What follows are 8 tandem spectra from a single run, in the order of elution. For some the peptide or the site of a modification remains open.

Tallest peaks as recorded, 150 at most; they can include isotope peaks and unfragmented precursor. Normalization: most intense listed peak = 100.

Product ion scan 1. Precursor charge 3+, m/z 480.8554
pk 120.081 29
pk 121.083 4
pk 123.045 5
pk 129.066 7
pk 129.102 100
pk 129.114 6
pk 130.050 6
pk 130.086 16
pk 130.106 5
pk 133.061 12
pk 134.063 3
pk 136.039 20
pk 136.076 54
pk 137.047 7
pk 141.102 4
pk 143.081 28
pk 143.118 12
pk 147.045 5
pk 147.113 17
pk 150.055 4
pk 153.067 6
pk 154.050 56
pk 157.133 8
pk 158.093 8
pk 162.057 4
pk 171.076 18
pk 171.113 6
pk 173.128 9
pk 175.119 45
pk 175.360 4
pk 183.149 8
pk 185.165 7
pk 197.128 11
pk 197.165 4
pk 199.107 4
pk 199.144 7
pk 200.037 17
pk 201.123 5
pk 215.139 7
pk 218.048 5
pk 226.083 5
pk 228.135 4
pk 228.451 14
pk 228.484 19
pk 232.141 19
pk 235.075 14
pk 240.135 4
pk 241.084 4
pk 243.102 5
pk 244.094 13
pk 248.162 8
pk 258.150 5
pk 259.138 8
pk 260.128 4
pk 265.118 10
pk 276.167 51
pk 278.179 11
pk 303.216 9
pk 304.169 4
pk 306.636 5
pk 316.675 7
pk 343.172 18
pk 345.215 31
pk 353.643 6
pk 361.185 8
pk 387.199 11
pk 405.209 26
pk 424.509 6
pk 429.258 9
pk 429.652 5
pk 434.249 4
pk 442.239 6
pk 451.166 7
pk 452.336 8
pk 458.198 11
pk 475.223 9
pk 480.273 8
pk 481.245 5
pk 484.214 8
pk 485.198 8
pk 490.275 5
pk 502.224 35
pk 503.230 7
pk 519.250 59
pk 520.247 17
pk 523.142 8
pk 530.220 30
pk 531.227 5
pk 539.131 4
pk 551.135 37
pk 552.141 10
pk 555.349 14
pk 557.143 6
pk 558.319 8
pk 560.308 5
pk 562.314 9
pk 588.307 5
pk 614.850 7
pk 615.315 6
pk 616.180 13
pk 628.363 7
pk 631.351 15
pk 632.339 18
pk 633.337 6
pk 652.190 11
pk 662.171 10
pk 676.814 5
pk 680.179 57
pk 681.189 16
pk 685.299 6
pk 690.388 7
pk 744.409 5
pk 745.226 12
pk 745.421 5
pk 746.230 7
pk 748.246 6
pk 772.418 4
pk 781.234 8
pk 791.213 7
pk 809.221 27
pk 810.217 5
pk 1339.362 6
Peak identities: 519.250 is y4, 680.179 is b5, 136.076 is imm. Y, 276.167 is y2, 175.119 is y1, 551.135 is b4, 502.224 is y4-NH3, 809.221 is b6, 405.209 is y3, 632.339 is y5, 171.076 is b2-CH4SO, 681.189 is b5 M+1, 235.075 is b2, 616.180 is b5-CH4SO, 745.226 is b6-CH4SO, 387.199 is y3-H2O, 652.190 is a5, 552.141 is b4 M+1, 662.171 is b5-H2O, 158.093 is y1-NH3, 523.142 is a4, 259.138 is y2-NH3, 503.230 is y4-NH3 M+1, 791.213 is b6-H2O, 746.230 is b6-CH4SO M+1, 316.675 is y5 2+, 129.114 is imm. R, 615.315 is y5-NH3, 633.337 is y5 M+1, 260.128 is y4 2+
Candidates: {"SM[+15.9949]YEEEINETR plus an aluminium ion in place of three protons (+23.958 Da), site not determined": "90%"}
Protein: Lamin-B1 (LMNB1, P20700)

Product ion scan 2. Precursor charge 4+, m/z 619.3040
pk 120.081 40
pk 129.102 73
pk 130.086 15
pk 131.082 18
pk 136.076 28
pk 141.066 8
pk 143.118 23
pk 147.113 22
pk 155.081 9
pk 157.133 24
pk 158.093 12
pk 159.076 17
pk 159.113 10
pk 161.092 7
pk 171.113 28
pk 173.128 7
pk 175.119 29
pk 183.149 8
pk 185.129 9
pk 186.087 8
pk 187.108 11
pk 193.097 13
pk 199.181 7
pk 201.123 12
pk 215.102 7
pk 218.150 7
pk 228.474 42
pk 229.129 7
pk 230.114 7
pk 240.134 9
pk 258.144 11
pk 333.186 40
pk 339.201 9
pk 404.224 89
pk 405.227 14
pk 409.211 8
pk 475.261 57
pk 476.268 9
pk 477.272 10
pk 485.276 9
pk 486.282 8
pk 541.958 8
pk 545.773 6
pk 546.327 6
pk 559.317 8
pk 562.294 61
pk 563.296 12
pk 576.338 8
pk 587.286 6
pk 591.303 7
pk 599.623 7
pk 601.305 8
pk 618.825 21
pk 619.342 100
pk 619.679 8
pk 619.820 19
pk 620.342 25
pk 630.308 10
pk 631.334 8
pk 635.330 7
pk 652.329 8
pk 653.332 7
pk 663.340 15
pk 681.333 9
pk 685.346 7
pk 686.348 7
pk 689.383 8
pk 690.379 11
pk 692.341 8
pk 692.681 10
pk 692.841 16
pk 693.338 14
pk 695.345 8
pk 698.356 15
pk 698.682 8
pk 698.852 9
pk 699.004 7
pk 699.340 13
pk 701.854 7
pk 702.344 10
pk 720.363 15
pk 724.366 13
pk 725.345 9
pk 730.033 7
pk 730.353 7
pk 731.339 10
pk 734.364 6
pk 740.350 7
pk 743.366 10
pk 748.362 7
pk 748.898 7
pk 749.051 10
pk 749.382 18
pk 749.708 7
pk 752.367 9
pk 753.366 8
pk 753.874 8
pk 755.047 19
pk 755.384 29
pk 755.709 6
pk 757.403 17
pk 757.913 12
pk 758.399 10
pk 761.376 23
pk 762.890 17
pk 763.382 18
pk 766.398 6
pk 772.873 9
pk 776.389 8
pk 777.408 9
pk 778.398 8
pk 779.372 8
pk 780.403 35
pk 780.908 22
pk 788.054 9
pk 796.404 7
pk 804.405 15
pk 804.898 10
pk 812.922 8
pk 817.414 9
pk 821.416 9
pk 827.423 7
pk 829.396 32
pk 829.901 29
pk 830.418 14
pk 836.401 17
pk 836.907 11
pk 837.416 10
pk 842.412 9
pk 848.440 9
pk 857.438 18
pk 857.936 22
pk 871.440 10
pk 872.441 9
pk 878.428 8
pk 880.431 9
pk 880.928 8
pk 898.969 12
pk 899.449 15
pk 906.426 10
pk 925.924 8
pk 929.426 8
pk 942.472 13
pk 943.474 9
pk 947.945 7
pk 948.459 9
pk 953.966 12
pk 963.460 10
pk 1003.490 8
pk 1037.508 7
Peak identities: 404.224 is y4, 562.294 is y6, 475.261 is y5, 333.186 is y3, 120.081 is imm. F, 780.403 is b15-H3PO4 2+, 829.396 is b15 2+, 175.119 is y1, 829.901 is b15 2+ M+1, 171.113 is b2, 143.118 is a2, 761.376 is y16-H3PO4 2+, 780.908 is b15-H3PO4 2+ M+1, 857.936 is b17-H3PO4 2+ M+1, 857.438 is b17-H3PO4 2+, 131.082 is GT-CO internal, 159.076 is GT internal, 663.340 is y7, 720.363 is y8, 405.227 is y4 M+1, 953.966 is y19-H3PO4 2+, 201.123 is LS internal, 563.296 is y6 M+1, 158.093 is y1-NH3, 258.144 is GLS internal, 187.108 is SV internal, 906.426 is b17 2+, 159.113 is SV-CO internal, 240.134 is GLS-H2O internal, 155.081 is GP internal, 476.268 is y5 M+1, 817.414 is y9, 880.431 is y18-H3PO4 2+, 880.928 is y18-H3PO4 2+ M+1, 409.211 is y9 2+, 1003.490 is y20-H3PO4 2+, 929.426 is y18 2+, 141.066 is GT-H2O internal, 229.129 is y2-NH3, 947.945 is b18-H2O 2+, 173.128 is LS-CO internal, 230.114 is SAA internal
Candidates: {"LGLSVFTHHRVES[+79.9663]GGPGTSAASAR": "95%"}
Elemental formula: C102H165N34O36P; Calculated mass: 2473.1863 Da; Matched intensity: 39%; Protein: Multiple myeloma tumor-associated protein 2 (MMTAG2, Q9BU76)

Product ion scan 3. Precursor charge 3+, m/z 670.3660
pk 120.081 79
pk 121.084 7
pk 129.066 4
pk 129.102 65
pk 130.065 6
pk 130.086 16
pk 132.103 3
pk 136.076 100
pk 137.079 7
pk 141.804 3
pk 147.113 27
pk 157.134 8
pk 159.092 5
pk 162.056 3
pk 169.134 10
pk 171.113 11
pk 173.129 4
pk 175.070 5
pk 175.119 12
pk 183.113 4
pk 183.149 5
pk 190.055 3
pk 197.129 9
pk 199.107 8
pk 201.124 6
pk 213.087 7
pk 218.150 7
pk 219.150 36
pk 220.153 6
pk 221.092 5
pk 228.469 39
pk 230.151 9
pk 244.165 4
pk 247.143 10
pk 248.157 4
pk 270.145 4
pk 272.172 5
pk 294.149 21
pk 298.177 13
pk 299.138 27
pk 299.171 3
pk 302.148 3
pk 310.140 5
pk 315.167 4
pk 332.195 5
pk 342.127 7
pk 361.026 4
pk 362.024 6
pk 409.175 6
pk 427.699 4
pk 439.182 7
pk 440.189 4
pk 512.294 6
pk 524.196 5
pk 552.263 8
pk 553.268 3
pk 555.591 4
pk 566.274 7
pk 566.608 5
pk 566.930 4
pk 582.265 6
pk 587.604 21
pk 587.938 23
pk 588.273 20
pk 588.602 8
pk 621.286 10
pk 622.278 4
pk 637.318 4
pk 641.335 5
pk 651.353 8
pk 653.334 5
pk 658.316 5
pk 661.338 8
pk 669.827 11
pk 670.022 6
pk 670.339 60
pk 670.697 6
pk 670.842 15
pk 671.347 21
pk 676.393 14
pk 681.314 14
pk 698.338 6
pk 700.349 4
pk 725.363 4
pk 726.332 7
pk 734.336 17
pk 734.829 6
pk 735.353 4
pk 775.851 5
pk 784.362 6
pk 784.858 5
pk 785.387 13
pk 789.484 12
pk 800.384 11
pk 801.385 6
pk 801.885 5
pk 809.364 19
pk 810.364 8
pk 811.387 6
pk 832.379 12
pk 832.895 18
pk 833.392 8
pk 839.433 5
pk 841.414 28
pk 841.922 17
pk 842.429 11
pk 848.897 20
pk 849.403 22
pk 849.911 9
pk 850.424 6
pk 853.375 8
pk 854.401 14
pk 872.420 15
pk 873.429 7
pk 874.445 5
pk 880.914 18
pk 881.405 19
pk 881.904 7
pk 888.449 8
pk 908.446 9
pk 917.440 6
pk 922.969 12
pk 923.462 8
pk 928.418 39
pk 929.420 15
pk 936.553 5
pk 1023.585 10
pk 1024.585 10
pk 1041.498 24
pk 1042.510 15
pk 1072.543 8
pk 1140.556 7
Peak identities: 120.081 is imm. F, 129.102 is y1-H2O, 147.113 is y1, 130.086 is y1-NH3, 872.420 is b8, 676.393 is y6, 854.401 is b8-H2O, 785.387 is b7, 789.484 is y7, 922.969 is b17-NH3 2+, 1023.585 is y9, 1024.585 is y9 M+1, 923.462 is b17-NH3 2+ M+1, 1072.543 is b10, 873.429 is b8 M+1, 121.084 is imm. F M+1, 512.294 is b4, 641.335 is b5, 936.553 is y8
Candidates: {"RINQESGSLSFLSNSLKK selected as M+1": "99%"}
Elemental formula: C86H146N26O29; Calculated mass: 2007.0749 Da; Matched intensity: 22%; Protein: Chondroitin sulfate synthase 1 (CHSY1, Q86X52)

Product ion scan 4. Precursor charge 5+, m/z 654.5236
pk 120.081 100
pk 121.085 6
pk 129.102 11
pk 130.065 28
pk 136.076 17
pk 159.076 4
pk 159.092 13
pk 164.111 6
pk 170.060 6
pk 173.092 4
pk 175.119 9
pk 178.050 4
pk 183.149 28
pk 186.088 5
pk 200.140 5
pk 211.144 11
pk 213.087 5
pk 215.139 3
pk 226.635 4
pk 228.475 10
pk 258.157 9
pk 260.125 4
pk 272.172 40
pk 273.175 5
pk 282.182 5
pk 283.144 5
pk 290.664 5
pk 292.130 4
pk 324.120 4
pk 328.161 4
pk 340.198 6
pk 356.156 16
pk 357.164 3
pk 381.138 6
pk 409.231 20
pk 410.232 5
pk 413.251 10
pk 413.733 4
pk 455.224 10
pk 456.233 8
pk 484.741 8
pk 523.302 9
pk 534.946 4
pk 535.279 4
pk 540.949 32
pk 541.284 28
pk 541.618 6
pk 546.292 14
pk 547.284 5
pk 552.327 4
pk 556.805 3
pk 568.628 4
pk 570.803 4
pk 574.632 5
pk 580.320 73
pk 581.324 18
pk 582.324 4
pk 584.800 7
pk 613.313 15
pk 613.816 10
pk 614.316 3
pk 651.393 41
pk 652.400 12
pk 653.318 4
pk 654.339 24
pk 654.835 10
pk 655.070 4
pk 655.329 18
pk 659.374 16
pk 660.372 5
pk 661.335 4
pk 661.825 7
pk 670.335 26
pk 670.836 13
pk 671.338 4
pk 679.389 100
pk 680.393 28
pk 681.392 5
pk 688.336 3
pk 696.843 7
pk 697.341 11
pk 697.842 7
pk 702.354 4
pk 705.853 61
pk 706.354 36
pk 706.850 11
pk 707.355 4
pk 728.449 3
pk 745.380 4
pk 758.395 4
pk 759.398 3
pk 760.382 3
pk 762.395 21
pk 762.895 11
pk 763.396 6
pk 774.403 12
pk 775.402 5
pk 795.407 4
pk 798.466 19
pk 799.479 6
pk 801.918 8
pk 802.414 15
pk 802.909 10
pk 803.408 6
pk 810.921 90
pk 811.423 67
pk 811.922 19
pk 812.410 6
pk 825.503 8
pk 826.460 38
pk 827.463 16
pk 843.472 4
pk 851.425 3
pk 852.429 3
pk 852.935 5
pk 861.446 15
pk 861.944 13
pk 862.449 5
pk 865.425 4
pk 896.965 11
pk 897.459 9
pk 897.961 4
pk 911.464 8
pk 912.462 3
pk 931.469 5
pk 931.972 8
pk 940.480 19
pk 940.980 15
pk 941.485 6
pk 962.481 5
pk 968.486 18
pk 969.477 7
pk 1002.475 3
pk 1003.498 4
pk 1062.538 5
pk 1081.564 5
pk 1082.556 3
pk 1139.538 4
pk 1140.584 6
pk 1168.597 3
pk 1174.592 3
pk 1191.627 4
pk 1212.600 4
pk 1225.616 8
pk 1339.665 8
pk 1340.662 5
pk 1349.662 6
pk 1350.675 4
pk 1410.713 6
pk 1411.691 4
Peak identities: none
Candidates: no confident match

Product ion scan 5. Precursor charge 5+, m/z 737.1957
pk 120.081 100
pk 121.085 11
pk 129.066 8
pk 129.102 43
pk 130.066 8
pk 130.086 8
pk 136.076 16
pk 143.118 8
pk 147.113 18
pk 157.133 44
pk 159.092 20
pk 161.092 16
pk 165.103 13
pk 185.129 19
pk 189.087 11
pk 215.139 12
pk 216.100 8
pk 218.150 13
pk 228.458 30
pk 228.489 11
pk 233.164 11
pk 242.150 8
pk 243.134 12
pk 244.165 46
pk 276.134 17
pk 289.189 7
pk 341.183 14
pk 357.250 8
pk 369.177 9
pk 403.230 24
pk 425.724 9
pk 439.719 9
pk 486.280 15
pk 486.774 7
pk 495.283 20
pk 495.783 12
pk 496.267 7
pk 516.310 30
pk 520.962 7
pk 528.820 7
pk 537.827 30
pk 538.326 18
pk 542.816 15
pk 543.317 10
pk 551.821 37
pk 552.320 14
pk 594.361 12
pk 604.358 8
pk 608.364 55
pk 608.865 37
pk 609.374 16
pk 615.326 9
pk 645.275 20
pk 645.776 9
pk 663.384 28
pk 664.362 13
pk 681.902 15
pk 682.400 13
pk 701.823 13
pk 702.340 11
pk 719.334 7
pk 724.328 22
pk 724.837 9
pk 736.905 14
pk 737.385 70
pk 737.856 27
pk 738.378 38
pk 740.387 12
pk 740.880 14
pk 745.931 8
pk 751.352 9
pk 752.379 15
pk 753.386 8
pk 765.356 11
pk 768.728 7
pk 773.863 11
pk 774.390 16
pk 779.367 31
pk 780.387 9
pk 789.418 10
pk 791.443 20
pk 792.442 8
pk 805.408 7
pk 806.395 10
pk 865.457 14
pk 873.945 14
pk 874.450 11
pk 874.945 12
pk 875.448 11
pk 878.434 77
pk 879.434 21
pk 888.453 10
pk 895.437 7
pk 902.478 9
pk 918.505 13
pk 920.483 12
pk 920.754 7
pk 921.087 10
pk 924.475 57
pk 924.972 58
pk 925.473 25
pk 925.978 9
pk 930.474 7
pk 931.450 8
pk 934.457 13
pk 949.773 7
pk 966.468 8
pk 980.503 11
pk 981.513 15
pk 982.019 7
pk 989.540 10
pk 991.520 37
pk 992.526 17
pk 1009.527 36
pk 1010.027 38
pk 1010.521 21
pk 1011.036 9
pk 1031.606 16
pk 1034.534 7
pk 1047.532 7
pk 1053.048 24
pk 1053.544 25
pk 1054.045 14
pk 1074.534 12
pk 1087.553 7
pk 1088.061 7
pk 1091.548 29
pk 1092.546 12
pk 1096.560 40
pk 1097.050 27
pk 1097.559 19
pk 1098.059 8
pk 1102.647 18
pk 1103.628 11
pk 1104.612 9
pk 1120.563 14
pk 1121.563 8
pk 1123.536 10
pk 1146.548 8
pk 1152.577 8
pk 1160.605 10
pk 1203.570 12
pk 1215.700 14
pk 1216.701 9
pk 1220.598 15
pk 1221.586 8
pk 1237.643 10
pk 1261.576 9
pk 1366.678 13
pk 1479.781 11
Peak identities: 120.081 is imm. F, 924.972 is y16 2+ M+1, 924.475 is y16 2+, 608.364 is b12 2+, 244.165 is y2, 157.133 is a2, 129.102 is y1-H2O, 1096.560 is y20 2+, 1010.027 is y18 2+ M+1, 551.821 is b11 2+, 608.865 is b12 2+ M+1, 1009.527 is y18 2+, 925.473 is y16 2+ M+2, 1053.544 is y19 2+ M+1, 1053.048 is y19 2+, 1010.521 is y18 2+ M+2, 495.283 is b10 2+, 185.129 is b2, 1102.647 is b11, 147.113 is y1, 276.134 is FQ internal, 681.902 is b13 2+, 486.280 is b10-H2O 2+, 1220.598 is y10-NH3, 542.816 is b11-H2O 2+, 1054.045 is y19 2+ M+2, 873.945 is y15 2+, 552.320 is b11 2+ M+1, 1215.700 is b12, 1366.678 is y11, 682.400 is b13 2+ M+1, 740.387 is y12 2+, 243.134 is IE internal, 495.783 is b10 2+ M+1, 874.945 is y15 2+ M+2, 215.139 is LT internal, 875.448 is y15 2+ M+3, 121.085 is imm. F M+1, 874.450 is y15 2+ M+1, 1479.781 is y12, 980.503 is y8, 1160.605 is y21 2+, 1237.643 is y10, 989.540 is b10, 543.317 is b11-H2O 2+ M+1, 1216.701 is b12 M+1, 925.978 is y16 2+ M+3, 615.326 is y5, 369.177 is GLTN[-17.0265] internal, 357.250 is y3, 130.086 is y1-NH3, 604.358 is b6, 745.931 is b14 2+, 216.100 is QS internal, 1088.061 is y20-H2O 2+ M+1, 1087.553 is y20-H2O 2+, 486.774 is b10-NH3 2+
Candidates: {"AIKGPHLANSILFQSSGLTN[-17.0265]GIIEEKDIHEELPK": "70%", "another sequence or form": "30%"}

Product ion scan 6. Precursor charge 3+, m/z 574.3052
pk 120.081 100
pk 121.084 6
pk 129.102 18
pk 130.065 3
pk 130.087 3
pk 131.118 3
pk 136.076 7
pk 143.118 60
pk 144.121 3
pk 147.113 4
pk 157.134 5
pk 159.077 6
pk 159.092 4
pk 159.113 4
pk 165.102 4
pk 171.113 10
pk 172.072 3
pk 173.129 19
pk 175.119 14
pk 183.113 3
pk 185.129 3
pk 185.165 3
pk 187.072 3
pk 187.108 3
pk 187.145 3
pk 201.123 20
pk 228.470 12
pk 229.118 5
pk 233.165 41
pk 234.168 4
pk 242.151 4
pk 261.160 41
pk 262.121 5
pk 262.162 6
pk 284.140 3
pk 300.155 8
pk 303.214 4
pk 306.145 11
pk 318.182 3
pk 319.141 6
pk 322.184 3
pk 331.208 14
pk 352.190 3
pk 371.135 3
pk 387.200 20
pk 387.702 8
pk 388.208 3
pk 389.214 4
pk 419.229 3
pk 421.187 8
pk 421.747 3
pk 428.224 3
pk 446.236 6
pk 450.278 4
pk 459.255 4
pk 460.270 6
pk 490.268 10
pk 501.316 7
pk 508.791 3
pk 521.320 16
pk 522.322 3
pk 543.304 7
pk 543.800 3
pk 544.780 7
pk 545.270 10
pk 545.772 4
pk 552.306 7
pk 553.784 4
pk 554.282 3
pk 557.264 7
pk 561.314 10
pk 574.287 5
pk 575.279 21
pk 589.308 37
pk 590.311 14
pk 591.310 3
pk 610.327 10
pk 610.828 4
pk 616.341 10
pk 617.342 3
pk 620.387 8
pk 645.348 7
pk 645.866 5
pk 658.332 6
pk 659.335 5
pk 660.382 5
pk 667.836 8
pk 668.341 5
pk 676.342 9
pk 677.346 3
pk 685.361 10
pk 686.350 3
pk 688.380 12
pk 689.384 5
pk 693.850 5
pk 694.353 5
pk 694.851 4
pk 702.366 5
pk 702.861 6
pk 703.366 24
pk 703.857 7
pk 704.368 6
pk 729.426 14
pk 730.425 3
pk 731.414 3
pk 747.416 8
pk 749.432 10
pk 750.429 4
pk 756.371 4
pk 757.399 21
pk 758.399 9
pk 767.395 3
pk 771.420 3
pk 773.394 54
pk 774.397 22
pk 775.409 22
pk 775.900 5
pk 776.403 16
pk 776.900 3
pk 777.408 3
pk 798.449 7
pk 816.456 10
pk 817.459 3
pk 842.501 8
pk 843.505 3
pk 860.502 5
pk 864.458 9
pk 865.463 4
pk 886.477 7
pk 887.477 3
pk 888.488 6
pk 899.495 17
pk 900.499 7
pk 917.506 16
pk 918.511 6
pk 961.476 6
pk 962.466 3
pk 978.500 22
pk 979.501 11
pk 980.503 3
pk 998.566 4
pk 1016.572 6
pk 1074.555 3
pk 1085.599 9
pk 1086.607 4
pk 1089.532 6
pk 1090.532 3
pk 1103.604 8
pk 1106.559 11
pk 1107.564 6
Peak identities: none
Candidates: unassigned

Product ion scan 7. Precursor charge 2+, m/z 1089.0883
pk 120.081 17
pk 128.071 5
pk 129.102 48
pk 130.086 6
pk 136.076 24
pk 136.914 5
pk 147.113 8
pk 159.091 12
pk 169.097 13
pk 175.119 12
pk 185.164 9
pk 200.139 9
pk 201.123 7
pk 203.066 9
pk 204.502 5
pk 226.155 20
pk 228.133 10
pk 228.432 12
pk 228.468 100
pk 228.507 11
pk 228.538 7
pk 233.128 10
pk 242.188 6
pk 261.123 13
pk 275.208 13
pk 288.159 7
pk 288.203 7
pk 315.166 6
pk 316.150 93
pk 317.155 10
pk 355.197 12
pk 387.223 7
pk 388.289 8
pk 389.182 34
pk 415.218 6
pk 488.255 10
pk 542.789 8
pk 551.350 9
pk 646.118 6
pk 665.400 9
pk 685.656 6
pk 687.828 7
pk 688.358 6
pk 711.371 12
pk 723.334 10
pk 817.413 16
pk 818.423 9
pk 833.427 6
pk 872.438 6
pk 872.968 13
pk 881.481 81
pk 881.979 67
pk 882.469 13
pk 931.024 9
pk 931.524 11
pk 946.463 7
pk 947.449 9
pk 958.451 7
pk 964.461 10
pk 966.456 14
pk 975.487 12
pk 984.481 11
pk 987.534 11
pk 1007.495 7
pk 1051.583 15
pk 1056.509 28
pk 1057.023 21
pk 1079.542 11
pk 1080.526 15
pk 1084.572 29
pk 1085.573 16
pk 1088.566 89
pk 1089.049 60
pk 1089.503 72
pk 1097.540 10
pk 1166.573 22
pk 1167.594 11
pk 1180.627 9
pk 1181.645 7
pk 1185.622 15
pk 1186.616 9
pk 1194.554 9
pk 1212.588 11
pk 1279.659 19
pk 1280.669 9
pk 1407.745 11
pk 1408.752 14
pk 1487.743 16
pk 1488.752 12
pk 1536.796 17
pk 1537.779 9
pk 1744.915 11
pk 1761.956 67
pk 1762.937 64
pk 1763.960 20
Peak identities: 316.150 is b3, 881.481 is y14 2+, 881.979 is y14 2+ M+1, 1761.956 is y14, 129.102 is y1-H2O, 136.076 is imm. Y, 1536.796 is y12, 1051.583 is y8, 1408.752 is y11 M+1, 275.208 is y2, 872.968 is y14-NH3 2+, 159.091 is imm. W, 711.371 is PKENLE internal, 355.197 is PKE internal, 1407.745 is y11, 931.524 is y15 2+ M+1, 1212.588 is b11, 1744.915 is y14-NH3, 317.155 is b3 M+1, 551.350 is y4, 931.024 is y15 2+, 1180.627 is y9, 203.066 is b2, 665.400 is y5, 388.289 is y3, 147.113 is y1, 288.159 is a3, 387.223 is a4, 130.086 is y1-NH3, 415.218 is b4
Candidates: {"SDLVPKENLESWLNYLKK selected as M+1": "99%"}
Elemental formula: C100H158N24O30; Calculated mass: 2175.1576 Da; Matched intensity: 37%; Protein: Guanine nucleotide-binding protein-like 3 (GNL3, Q9BVP2)

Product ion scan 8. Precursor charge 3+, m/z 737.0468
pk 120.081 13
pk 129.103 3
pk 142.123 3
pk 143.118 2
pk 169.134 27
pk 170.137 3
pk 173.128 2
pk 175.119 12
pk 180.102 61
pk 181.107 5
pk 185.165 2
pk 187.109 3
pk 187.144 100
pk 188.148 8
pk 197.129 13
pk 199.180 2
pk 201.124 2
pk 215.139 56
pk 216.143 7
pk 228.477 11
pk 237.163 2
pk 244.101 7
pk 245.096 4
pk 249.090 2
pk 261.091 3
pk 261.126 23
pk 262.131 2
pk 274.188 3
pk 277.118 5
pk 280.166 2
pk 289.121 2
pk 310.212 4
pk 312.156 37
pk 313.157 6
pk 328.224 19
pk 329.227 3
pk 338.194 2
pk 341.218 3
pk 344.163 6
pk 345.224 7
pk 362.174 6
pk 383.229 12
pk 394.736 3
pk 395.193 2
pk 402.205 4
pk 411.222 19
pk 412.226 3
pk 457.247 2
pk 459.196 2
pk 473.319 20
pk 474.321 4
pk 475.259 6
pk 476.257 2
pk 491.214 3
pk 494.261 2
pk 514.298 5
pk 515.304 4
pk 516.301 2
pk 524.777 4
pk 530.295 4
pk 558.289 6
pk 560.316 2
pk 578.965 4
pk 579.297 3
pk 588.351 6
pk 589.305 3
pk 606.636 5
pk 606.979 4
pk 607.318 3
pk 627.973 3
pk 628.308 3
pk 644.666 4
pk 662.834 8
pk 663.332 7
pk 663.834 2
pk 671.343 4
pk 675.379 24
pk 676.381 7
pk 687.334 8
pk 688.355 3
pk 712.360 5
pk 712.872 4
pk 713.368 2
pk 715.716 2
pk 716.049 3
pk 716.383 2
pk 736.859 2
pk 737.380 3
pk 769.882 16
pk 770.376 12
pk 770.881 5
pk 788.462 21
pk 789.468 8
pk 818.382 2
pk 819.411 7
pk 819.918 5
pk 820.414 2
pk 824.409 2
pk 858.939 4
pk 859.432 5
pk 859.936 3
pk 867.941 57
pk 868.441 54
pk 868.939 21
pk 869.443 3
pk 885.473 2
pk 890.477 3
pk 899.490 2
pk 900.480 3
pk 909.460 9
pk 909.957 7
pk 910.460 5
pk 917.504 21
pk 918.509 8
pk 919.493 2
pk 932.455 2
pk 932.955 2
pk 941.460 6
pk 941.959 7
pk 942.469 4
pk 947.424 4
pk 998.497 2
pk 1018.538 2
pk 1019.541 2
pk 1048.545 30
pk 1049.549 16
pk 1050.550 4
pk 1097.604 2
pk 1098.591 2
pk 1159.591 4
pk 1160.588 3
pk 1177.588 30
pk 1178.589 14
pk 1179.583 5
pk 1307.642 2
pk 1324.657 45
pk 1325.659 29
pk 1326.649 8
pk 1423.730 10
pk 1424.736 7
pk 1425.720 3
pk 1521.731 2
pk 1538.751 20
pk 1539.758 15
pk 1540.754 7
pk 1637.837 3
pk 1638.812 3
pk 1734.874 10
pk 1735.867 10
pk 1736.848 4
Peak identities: none
Candidates: no peptide assigned

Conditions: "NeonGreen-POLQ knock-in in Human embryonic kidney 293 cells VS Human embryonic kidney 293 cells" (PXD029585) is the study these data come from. The analysed material came from Homo sapiens. Nuclear extracts (5 mg) immunoprecipitated with mNeonGreen-Trap magnetic agarose beads, on-bead trypsin/LysC digestion, C18 StageTip desalting; label-free nanoLC-MS/MS on Orbitrap Exploris 480. Recorded for this sample: strain: HEK-293T; material: nuclear extract; extract: mNeonGreen-Trap immunoprecipitation. The protease used was trypsin. The mass spectrometer used was Orbitrap Exploris 480, with HCD as the fragmentation method.